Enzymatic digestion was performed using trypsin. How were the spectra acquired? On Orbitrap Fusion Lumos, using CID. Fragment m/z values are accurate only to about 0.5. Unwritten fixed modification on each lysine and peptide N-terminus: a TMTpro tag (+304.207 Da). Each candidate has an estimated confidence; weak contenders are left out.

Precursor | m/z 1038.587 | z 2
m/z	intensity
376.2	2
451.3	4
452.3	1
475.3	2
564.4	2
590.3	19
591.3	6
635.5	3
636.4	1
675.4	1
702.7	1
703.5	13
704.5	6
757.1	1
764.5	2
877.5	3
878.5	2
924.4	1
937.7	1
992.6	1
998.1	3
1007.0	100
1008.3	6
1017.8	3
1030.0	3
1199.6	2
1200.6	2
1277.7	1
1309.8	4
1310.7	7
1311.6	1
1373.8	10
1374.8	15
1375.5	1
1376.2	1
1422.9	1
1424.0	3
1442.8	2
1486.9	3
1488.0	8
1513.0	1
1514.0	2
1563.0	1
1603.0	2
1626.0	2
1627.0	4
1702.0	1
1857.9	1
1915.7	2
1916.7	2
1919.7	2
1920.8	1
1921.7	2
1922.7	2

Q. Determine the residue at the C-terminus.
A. Lysine, K.

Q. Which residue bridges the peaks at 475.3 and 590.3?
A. The residue matching the gap of 115.0 is aspartate (D), residue mass 115.0.

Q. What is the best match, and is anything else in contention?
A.
#1 AVDIPHM[+15.9949]DIEALK | high

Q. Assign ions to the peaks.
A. y_1 451.3 | y_2 564.4 | y_3 635.5 | y_4 764.5 | y_5 877.5 | y_9 1373.8 | y_10 1486.9 | b_1 376.2 | b_2 475.3 | b_3 590.3 | b_4 703.5 | b_8 1199.6 | y_1 13C 452.3 | b_3 13C 591.3 | y_3 13C 636.4 | b_4 13C 704.5 | y_5 13C 878.5

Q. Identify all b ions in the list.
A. b1, b2, b3, b4 and b8.

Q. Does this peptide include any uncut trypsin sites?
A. Missed sites: 0.

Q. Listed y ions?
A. y1, y2, y3, y4, y5, y9 and y10.

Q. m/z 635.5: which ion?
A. It is y_3 at m/z 635.5: the last 3 residues (ALK), charge 1+.